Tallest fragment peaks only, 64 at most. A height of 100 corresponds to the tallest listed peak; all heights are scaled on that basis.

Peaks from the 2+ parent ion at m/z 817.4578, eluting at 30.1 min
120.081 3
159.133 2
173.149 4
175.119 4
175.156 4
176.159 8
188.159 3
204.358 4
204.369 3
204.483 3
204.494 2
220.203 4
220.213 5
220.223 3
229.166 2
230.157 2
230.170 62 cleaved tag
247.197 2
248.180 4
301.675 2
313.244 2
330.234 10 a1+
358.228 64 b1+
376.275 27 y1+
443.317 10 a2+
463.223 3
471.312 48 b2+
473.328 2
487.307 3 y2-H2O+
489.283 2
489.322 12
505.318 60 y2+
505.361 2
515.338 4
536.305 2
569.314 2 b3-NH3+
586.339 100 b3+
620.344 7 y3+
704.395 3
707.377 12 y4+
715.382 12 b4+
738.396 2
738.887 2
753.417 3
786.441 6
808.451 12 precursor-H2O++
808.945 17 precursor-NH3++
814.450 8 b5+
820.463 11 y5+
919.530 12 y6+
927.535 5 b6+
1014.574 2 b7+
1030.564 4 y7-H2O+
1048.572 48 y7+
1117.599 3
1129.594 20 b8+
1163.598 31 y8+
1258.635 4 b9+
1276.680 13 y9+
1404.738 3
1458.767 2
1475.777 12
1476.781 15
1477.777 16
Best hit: [+229.1629]-QIN[+0.9840]EVLSDEK[+229.1629] (prob. 99%)
Modified residues: a TMT 6/10/11-plex tag on the N-terminus, deamidation on N3 and a TMT 6/10/11-plex tag on K10
Chemical formula: C65[13C]8H122N14[15N]2O25
Error: +2.1 ppm
Cleavages seen: 9 of 9
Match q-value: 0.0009
From protein: Pyruvate:ferredoxin oxidoreductase (nifJ, A0ABX6NC80)
Residues: 890-899

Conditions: Source organism: Oceanidesulfovibrio marinus. Experimental condition: run type: fraction series; strain: CS1; material: cells. Cleaved with trypsin. The spectra come from Q Exactive Plus, and fragmentation was by HCD.